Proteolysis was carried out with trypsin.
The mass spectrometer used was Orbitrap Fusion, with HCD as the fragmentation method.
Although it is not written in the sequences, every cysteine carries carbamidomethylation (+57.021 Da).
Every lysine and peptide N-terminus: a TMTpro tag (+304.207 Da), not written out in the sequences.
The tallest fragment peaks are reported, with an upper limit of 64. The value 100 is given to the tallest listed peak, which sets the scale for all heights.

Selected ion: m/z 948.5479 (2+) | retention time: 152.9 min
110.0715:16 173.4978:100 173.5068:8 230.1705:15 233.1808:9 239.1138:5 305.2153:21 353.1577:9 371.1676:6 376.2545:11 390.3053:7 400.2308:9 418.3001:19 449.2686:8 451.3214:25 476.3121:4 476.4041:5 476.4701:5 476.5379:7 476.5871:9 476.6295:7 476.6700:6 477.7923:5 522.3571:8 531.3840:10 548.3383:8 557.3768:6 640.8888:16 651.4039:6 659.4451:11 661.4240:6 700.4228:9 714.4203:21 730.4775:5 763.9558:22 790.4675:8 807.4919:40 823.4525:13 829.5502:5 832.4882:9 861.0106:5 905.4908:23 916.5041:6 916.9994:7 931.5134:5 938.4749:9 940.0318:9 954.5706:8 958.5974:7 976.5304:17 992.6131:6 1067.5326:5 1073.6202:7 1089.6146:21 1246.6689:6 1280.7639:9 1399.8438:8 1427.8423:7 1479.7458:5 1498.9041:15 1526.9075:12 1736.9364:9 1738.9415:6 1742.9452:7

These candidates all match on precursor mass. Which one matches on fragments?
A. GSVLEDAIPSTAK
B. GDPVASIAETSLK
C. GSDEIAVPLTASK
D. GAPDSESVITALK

GSVLEDAIPSTAK, option A. Count the b and y ions that match: 10 for A, 1 for B, 3 for C and 1 for D.

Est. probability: 99%
Fragment ions: cleaved tag (305.2153), b2 (449.2686), y1 (451.3214), y2 (522.3571), b3 (548.3383), b4 (661.4240), b5 (790.4675), y5 (807.4919), b6 (905.4908), p-NH3++ (940.0318), b7 (976.5304), b8 (1089.6146)